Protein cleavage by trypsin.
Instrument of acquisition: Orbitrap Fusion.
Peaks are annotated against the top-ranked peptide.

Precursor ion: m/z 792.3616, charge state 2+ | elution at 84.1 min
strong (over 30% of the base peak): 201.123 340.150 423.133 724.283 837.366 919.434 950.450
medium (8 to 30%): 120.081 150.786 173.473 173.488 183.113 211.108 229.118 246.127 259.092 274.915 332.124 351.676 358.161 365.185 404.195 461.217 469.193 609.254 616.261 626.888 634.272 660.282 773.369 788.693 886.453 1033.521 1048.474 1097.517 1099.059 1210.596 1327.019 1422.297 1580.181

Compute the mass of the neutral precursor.
In daltons, 1582.709, from (m/z − 1.00728) × 2.

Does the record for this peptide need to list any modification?
Yes. Modification entry: oxidation on M12.

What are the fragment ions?
y3+ +AM(+15.99)K = 365.185 | y5+ +DE = 609.254 | y6+ +D = 724.283 | y7+ +L = 837.366 | y8+ +L = 950.450 | y9+ +F = 1097.517 | b2+ +EV = 229.118 | b3+ +E = 358.161 | b5+ +EF = 634.272 | y6-CH4SO+ = 660.282 | y7-CH4SO+ = 773.369 | y8-CH4SO+ = 886.453 | y9-CH4SO+ = 1033.521 | b2-H2O+ = 211.108 | b3-H2O+ = 340.150 | b4-H2O+ = 469.193 | b5-H2O+ = 616.261 | a2+ = 201.123 | int(EE) = 259.092 | Imm-F = 120.081

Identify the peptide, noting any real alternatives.
EVEEFLLDDEAM(+15.99)K
How sure: 99%

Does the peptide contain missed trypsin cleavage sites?
Missed cleavages: none.

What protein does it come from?
DJ-1/PfpI domain-containing protein (CHLRE_01g004950v5, A8JFZ4), residues 68 to 80; number of other genes with the same peptide: 1.

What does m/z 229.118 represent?
Assignment for m/z 229.118: b2+, i.e. the first 2 residues (EV), charge 1+.

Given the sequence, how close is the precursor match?
The calculated value is m/z 792.3609, and the resulting error is +0.9 ppm.